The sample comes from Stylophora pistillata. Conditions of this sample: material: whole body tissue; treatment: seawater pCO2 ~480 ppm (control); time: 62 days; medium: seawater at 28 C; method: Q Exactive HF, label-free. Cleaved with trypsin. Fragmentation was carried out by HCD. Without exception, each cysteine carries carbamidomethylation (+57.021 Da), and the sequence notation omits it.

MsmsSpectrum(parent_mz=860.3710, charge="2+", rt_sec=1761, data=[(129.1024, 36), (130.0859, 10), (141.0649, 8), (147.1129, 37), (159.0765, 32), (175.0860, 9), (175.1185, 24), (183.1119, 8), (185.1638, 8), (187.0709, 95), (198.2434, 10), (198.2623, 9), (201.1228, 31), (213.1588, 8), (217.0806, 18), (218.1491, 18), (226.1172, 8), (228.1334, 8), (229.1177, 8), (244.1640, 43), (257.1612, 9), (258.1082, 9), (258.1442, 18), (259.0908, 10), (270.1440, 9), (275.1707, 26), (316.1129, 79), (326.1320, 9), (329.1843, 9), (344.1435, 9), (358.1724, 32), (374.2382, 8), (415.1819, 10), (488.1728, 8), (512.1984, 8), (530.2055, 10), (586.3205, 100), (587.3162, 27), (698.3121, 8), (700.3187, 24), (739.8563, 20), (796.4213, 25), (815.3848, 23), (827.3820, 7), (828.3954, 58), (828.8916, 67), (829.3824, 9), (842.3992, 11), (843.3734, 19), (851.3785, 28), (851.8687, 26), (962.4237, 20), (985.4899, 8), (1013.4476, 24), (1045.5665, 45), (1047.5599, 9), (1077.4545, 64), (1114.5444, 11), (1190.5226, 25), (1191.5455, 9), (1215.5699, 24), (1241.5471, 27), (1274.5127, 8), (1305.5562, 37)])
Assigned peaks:
129.1024 y1-H2O
130.0859 y1-NH3
147.1129 y1
159.0765 a2
187.0709 b2
201.1228 int(EV-CO)
228.1334 int(VQ)
229.1177 int(EV)
257.1612 y2-H2O
258.1442 y2-NH3
259.0908 int(EE)
275.1707 y2
316.1129 b3
326.1320 int(EVD-H2O)
344.1435 int(EVD)
374.2382 y3
415.1819 b4
512.1984 b5-H2O
530.2055 b5
586.3205 y5
815.3848 y7
851.3785 precursor-H2O(2+)
851.8687 precursor-NH3(2+)
962.4237 y8
1013.4476 y9-CH4SO
1077.4545 y9
1190.5226 y10
1305.5562 y11
Plausible peptides:
1. GEEVDLDM(+15.99)NDPDVQK, possible
2. GEEVDIDM(+15.99)NDPDVQK, possible
The sequence fits with Ile and with Leu.
Precursor neutral mass: 1718.727 Da